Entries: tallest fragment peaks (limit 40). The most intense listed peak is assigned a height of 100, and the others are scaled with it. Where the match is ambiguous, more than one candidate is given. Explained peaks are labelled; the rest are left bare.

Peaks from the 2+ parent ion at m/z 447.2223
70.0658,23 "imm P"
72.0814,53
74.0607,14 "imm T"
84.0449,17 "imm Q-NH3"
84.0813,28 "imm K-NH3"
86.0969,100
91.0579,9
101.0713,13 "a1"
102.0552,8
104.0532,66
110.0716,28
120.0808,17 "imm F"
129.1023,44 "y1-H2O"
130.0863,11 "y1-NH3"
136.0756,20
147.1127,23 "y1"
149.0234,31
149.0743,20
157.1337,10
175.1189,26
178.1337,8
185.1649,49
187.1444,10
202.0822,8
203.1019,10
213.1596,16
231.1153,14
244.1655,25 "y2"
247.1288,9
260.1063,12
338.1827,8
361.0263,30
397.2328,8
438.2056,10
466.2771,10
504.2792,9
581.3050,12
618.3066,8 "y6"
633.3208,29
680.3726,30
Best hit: QFDASTPK (very likely, 90%)
Mods: none
Elemental formula: C39H60N10O14
Theoretical neutral mass: 892.4290 Da
Error: +1.1 ppm
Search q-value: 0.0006
From protein: DNA excision repair protein ERCC-6-like (ERCC6L, Q2NKX8)
Protein positions: 1058-1065
Residues the ladder does not order: Q1-F2, D3-T6

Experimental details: Organisms in this study: Homo sapiens and Mus musculus. The protease here was trypsin. Mass spectrometer used: Q Exactive.